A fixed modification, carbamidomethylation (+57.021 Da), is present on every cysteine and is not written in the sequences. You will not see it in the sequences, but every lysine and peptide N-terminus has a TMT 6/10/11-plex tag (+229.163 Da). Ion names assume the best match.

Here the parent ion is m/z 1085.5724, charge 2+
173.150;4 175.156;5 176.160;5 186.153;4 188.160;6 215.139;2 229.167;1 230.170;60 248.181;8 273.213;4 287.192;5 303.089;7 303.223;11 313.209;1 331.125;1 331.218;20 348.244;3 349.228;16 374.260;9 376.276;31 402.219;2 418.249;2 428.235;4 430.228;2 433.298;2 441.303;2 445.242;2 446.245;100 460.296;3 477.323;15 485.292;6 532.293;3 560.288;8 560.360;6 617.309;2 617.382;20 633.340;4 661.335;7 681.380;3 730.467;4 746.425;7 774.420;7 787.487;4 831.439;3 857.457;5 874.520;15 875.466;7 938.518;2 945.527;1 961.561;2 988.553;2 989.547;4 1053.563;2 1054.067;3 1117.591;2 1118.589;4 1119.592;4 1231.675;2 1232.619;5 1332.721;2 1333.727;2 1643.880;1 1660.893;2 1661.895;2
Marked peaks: y1 +K = 376.276; y2 +T = 477.323; y4 +GM[Oxidation] = 681.380; y7 +SGI = 938.518; b1 +T = 331.218; b2 +N[Deamidated] = 446.245; b3 +N = 560.288; b4 +T = 661.335; b5 +L = 774.420; b6 +T = 875.466; b7 +I = 988.553; b8 +E = 1117.591; b9 +D = 1232.619; y2-17 = 460.296; y3-64 = 560.360; y4-64 = 617.382; y5-64 = 730.467; y6-64 = 787.487; y7-64 = 874.520; y8-64 = 989.547; y9-64 = 1118.589; y10-64 = 1231.675; y11-64 = 1332.721; y14-64 = 1660.893; b2-18 = 428.235; b6-18 = 857.457; a1 = 303.223; a2 = 418.249; a3 = 532.293; a4 = 633.340; a5 = 746.425; precursor-64(2+) = 1053.563; internal-TL = 215.139; internal-N[Deamidated]NT = 331.125; internal-NTLT = 430.228; cleaved tag = 230.170; precursor-64(2+) iso1 = 1054.067; y9-64 iso1 = 1119.592; y11-64 iso1 = 1333.727; y14-64 iso1 = 1661.895
Match: TN[Deamidated]NTLTIEDSGIGM[Oxidation]TK
Certainty: high
Formula: C85[13C]8H158N20[15N]2O34S; Calculated mass: 2169.1241 Da; Precursor mass error: +2.8 ppm; Intensity explained: 79%; Backbone bonds with an ion: 12 of 15; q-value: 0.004; Neutral mass: 2169.130 Da; Residues the ladder does not order: S10-I12, G13-M14

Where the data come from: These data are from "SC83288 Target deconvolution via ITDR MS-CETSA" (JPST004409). The sample was prepared from Plasmodium falciparum. Sample conditions: run type: fraction series; material: live cells; treatment: SC83288 dose series and vehicle (DMSO); thermal challenge temperature: 37 °C; TMT channels: 10-point SC83288 concentration range and DMSO; fraction: 8. Digest: trypsin. Tandem mass spectra were obtained on Q Exactive by means of HCD fragmentation.